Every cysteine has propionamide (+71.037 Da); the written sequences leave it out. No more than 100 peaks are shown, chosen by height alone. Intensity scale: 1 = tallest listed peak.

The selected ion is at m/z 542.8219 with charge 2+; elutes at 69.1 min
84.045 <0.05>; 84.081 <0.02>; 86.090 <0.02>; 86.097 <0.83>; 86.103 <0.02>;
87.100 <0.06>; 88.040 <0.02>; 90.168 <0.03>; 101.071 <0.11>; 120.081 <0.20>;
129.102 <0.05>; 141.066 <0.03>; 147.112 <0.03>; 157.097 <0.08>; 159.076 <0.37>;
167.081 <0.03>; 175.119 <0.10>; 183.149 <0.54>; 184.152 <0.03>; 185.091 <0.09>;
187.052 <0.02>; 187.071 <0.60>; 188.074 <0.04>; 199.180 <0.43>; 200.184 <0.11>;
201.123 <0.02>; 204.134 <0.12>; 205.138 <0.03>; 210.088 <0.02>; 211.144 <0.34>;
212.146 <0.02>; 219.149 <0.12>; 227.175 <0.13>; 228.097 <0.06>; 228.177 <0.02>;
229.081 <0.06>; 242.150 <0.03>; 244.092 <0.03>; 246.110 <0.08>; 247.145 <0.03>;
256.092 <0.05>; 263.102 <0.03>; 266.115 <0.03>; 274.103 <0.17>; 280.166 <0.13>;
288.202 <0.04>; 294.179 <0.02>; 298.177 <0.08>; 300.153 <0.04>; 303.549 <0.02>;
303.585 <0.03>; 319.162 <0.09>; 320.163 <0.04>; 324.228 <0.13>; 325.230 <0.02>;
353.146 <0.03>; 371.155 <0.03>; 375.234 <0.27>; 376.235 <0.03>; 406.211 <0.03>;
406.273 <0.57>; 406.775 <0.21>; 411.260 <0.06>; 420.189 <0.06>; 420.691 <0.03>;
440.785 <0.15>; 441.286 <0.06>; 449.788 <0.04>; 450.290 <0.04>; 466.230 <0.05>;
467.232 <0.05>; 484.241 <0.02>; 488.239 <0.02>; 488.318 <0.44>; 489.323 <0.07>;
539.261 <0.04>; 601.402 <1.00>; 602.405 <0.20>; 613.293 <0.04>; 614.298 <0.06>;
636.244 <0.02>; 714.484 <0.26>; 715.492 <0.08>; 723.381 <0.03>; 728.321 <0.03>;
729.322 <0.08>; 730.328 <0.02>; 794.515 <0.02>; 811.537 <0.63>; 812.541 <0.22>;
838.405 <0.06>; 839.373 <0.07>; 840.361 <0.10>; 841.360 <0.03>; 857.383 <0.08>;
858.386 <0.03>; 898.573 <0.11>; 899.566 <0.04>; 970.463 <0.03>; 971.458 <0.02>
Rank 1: SPADIVKNLK, medium, 80%; or another sequence or form, very low, 20%
Fragment ions: 147.112 -> y1, 601.402 -> y5, 714.484 -> y6, 185.091 -> b2, 371.155 -> b4, 484.241 -> b5, 129.102 -> y1-H2O, 167.081 -> b2-H2O, 353.146 -> b4-H2O, 466.230 -> b5-H2O, 157.097 -> a2, 300.153 -> ADI internal, 84.081 -> Imm-K-NH3, 86.097 -> Imm-L/I, 88.040 -> Imm-D, 87.100 -> Imm-L/I M+1, 602.405 -> y5 M+1, 715.492 -> y6 M+1

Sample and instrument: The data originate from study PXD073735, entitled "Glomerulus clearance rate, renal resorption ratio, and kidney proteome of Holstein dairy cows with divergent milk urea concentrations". The biological source of the sample is Bos taurus. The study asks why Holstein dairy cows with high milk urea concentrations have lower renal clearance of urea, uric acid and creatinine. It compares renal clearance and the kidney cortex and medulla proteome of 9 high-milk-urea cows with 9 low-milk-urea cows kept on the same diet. Experimental condition: strain: German Holstein; material: kidney cortex and medulla; medium: total mixed ration, 15% crude protein. The digest was prepared with trypsin. Acquisition was done on Q Exactive HF.